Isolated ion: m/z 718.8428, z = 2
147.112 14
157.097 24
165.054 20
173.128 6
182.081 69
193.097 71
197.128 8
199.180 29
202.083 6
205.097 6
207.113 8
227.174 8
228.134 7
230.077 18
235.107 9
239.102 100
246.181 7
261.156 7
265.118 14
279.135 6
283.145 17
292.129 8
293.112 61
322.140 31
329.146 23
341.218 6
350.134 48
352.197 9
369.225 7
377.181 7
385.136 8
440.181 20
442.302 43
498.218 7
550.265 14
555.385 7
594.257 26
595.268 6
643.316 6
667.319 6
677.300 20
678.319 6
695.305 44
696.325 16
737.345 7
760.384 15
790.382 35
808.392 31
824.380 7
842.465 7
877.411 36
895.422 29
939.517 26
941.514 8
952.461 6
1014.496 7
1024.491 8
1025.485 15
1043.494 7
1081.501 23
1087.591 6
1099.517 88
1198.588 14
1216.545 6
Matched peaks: 157.097 (internal-GV), 182.081 (y1), 202.083 (a2), 205.097 (internal-FG), 207.113 (internal-SF-28), 228.134 (internal-VQ), 230.077 (b2), 235.107 (internal-SF), 239.102 (y2), 292.129 (internal-SFG), 329.146 (b3), 352.197 (internal-HTL), 377.181 (y4-18), 440.181 (b4-17), 550.265 (b10^2+), 594.257 (b5), 667.319 (a6), 677.300 (b6-18), 695.305 (b6), 790.382 (b7-18), 808.392 (b7), 877.411 (b8-18), 895.422 (b8), 1024.491 (b9-18), 1025.485 (b9-17), 1081.501 (b10-18), 1099.517 (b10), 1198.588 (b11)
Candidate sequences:
1. NDVQHTLSFGVGY [99%]
Modifications: none | Chemical formula: C64H93N17O21 | Mass error: -1.5 ppm | Cleavages seen: 9 of 12 | Source protein: Outer membrane protein beta-barrel domain-containing protein (B9G79_08910, A0A1Z3N886) | Precursor neutral mass: 1435.671 Da

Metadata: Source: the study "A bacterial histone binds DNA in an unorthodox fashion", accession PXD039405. Conditions of this sample: organism: Bdellovibrio bacteriovorus; material: cells; extract: whole cell extract; method: Q Exactive, HCD, 120 min gradient. The digest was prepared with trypsin. Fragmented using HCD.